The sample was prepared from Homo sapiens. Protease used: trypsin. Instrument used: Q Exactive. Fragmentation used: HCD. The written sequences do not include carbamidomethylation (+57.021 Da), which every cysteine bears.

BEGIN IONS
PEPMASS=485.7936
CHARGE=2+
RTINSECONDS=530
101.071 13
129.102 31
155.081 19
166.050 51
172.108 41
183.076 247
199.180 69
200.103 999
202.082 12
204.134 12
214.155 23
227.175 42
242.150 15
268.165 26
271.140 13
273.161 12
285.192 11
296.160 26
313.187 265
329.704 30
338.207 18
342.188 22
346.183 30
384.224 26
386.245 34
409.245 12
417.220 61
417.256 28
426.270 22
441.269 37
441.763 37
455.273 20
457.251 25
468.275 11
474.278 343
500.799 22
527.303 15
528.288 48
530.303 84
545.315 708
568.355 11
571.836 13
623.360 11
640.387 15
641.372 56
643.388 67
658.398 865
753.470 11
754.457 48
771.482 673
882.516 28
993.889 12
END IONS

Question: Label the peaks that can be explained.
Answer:
200.10 → b2
658.40 → y7
545.32 → y6
771.48 → y8
474.28 → y5
313.19 → b3
183.08 → b2-NH3
199.18 → int IL-CO
641.37 → y7-NH3
754.46 → y8-NH3
528.29 → y6-NH3
227.18 → int IL
172.11 → a2
441.76 → y9-NH3^2
386.25 → y8^2
129.10 → y1-H2O
329.70 → y7^2
882.52 → y9-NH3
417.26 → y4
296.16 → b3-NH3
457.25 → y5-NH3
214.16 → int QI-CO
426.27 → b4
342.19 → int AGGR
242.15 → int QI
101.07 → imm Q
409.25 → b4-NH3
273.16 → y6^2
204.13 → y2
285.19 → a3

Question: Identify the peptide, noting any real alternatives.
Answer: AQILAGGRGK
Certainty: 99%
Other contenders: none in contention